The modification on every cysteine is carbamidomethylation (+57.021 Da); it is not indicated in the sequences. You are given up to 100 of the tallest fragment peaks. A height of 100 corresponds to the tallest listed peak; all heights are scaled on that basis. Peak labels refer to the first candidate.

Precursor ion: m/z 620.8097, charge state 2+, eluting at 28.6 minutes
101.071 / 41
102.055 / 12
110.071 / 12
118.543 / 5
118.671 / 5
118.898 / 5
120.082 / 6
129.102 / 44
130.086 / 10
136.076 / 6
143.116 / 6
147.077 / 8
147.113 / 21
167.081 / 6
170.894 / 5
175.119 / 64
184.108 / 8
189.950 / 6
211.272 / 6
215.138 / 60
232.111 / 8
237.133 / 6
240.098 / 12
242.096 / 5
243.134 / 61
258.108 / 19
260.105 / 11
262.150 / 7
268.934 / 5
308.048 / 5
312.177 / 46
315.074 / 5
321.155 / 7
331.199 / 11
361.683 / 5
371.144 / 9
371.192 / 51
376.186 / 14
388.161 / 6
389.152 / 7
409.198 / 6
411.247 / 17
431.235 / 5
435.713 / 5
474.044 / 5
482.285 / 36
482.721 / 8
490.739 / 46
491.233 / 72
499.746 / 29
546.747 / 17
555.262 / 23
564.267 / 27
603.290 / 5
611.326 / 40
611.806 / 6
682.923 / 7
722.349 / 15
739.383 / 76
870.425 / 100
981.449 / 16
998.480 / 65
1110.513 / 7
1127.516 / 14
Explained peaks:
mz,ion
175.119,y1 +R
312.177,y2 +H
411.247,y3 +V
482.285,y4 +A
611.326,y5 +E
739.383,y6 +Q
870.425,y7 +M
435.713,y7^2
998.480,y8 +Q
499.746,y8^2
1127.516,y9 +E
564.267,y9^2
243.134,b2 +IE
371.192,b3 +Q
361.683,y6-NH3^2
981.449,y8-NH3
490.739,y8-H2O^2
491.233,y8-NH3^2
555.262,y9-H2O^2
215.138,a2
611.806,precursor-H2O^2
232.111,int(QM-CO)
237.133,int(VH)
240.098,int(EQ-H2O)
258.108,int(EQ)
260.105,int(QM)
101.071,Q immonium
102.055,E immonium
110.071,H immonium
ID: IEQMQEAVHR (0.99)
Modified residues: none | Chemical formula: C51H85N17O17S | Monoisotopic mass: 1239.6030 Da | Error: +1.5 ppm | Bonds covered: 9 of 9 | From protein: Uncharacterized protein (AXG93_4225s1010, A0A176WRP2) | Residues: 1118-1127 | Taxon: Marchantia polymorpha

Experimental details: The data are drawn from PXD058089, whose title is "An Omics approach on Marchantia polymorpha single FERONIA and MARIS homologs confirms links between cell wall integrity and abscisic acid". Source organism: Marchantia polymorpha. Experimental condition: run type: fraction series; material: thallus with rhizoids; pooled conditions: Tak-1, Tak-2, Mpfer-1, Mpmri-1; extract: strong cation exchange fractionation; fraction: SCX fraction 7. The protease used was trypsin. Precursors were fragmented using HCD; instrument: Q Exactive Plus.